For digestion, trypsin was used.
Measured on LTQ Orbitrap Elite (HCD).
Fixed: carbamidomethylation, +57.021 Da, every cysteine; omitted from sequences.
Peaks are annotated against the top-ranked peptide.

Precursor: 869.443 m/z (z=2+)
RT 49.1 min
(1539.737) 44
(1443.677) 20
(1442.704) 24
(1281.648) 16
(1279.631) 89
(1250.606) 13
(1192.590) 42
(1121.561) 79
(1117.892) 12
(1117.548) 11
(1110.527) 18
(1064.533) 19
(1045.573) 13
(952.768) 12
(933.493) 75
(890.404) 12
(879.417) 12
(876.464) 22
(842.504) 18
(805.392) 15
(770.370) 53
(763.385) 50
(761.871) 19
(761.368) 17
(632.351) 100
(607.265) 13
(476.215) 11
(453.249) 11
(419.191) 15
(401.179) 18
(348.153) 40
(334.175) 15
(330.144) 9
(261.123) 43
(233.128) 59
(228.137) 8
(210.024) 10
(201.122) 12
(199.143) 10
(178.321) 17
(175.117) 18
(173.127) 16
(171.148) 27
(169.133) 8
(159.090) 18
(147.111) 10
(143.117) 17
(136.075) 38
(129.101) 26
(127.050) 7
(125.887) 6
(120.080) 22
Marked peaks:
ion	m/z
Imm-F	120.08
Imm-Y	136.08
a_2	171.15
y_1	175.12
b_2	199.14
PY-CO internal	233.13
PY internal	261.12
PYS-H2O internal	330.14
PYS internal	348.15
PYSA internal	419.19
PYSAG internal	476.22
y_6	632.35
y_15-H2O^2	761.37
y_15-NH3^2	761.87
y_7	763.39
y_15^2	770.37
b_8	805.39
y_8	876.46
y_9	933.49
y_10	1064.53
y_11	1121.56
y_12	1192.59
y_13	1279.63
y_14	1442.70
y_15	1539.74
Sequence: VVPYSAGMGLMPGGVFR, 99%
Chemical formula: C79H124N20O20S2
Cleavages seen: 11 of 16
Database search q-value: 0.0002
Measured neutral mass: 1736.871 Da
Order not fixed by the main ion series: P12-F16